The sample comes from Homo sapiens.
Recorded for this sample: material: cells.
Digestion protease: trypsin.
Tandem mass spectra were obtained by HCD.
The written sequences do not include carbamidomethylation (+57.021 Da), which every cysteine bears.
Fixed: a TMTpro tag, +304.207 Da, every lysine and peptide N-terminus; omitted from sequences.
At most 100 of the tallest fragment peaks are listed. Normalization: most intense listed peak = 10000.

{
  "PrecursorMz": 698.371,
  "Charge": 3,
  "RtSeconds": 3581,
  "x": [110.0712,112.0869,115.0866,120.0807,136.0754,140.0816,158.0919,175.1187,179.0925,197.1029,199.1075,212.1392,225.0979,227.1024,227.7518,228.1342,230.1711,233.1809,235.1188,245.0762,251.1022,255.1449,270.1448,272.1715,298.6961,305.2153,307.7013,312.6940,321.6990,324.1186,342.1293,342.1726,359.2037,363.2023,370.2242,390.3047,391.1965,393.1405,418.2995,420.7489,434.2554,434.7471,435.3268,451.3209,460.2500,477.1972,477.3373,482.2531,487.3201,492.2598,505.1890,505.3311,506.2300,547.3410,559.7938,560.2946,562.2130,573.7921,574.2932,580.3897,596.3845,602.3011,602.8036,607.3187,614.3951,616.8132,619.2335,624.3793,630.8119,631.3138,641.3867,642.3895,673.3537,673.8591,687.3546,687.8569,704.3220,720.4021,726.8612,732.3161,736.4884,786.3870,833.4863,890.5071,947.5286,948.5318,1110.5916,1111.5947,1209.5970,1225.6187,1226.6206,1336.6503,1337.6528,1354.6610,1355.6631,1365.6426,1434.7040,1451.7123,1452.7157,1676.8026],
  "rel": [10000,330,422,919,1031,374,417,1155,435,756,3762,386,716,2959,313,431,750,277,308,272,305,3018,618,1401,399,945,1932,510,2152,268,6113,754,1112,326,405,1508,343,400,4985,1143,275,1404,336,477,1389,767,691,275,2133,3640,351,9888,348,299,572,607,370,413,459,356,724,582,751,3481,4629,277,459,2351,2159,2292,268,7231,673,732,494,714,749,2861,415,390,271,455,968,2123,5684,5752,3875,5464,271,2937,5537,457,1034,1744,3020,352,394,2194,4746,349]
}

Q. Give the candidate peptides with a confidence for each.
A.
#1 LSHPEDYGGLIFTSPR 99%

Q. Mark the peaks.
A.
imm. H 110.0712
imm. R-NH3 112.0869
imm. F 120.0807
imm. Y 136.0754
y1-NH3 158.0919
y1 175.1187
SH-CO internal 197.1029
PE-CO internal 199.1075
SH internal 225.0979
PE internal 227.1024
GGL internal 228.1342
HP internal 235.1188
ED internal 245.0762
y2-NH3 255.1449
y2 272.1715
tag ion 305.2153
b3-H2O 2+ 312.6940
b3 2+ 321.6990
PED-H2O internal 324.1186
PED internal 342.1293
y3-NH3 342.1726
y3 359.2037
b4 2+ 370.2242
a1 390.3047
YGGL internal 391.1965
DYGG internal 393.1405
b1 418.2995
b5 2+ 434.7471
y4 460.2500
a2 477.3373
b2-H2O 487.3201
b6 2+ 492.2598
PEDY internal 505.1890
b2 505.3311
PEDYG internal 562.2130
b7 2+ 573.7921
b7 2+ isotope 574.2932
b8 2+ 602.3011
b8 2+ isotope 602.8036
y5 607.3187
a3 614.3951
PEDYGG internal 619.2335
b3-H2O 624.3793
b9 2+ 630.8119
b9 2+ isotope 631.3138
b3 642.3895
b10 2+ 687.3546
b10 2+ isotope 687.8569
y6 720.4021
y7 833.4863
y8 890.5071
y9 947.5286
y9 isotope 948.5318
y10 1110.5916
y11 1225.6187
y12-H2O 1336.6503
y12 1354.6610
y13 1451.7123

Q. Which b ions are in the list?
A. b1, b2, b3, b4, b5, b6, b7, b8, b9 and b10.

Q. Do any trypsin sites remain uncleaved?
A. None were missed.

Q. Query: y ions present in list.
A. y1, y2, y3, y4, y5, y6, y7, y8, y9, y10, y11, y12 and y13.